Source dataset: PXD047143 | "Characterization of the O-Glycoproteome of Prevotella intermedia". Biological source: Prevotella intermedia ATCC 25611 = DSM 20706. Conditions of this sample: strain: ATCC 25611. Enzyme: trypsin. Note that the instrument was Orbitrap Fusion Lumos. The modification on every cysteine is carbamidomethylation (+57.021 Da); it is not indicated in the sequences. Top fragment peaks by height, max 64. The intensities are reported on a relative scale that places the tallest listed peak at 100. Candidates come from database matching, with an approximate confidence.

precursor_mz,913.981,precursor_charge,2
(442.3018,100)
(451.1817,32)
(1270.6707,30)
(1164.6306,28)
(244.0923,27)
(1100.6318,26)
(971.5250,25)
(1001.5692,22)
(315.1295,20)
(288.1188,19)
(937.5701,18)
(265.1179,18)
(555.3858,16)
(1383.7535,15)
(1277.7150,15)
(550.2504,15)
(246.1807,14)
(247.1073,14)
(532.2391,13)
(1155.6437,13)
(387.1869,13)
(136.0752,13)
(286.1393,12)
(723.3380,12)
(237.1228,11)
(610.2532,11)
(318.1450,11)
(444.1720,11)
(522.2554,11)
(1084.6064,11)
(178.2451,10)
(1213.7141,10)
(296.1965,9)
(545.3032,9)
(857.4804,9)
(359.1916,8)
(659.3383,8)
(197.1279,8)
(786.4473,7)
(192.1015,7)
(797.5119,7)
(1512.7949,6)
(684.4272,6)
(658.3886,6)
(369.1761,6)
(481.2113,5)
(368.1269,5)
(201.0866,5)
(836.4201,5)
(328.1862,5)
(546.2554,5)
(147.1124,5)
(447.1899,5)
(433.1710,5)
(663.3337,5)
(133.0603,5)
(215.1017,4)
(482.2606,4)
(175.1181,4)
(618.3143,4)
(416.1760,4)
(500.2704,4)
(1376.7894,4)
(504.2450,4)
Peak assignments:
y1 147.1124
y2 246.1807
y4 442.3018
y5 555.3858
y6 684.4272
y7 797.5119
y9 1001.5692
y10 1164.6306
y11 1277.7150
y12 1376.7894
b2 265.1179
b4 451.1817
b5 550.2504
b6 663.3337
y9-CH4SO 937.5701
y10-CH4SO 1100.6318
y11-CH4SO 1213.7141
b2-H2O 247.1073
b3-H2O 318.1450
b4-H2O 433.1710
b5-H2O 532.2391
a2 237.1228
a5 522.2554
internal PV 197.1279
internal DV 215.1017
internal ADV 286.1393
internal TAD 288.1188
internal PVV 296.1965
internal DVI 328.1862
internal YGM[Oxidation] 368.1269
internal TADV 387.1869
internal GM[Oxidation]LE 447.1899
internal IYGM[Oxidation] 481.2113
imm. Y 136.0752
Sequence: YTADVIYGM[Oxidation]LELPVVK 50%; else YTADVIYGM[Oxidation]LEIPVVK 50%
Observed mass: 1825.947 Da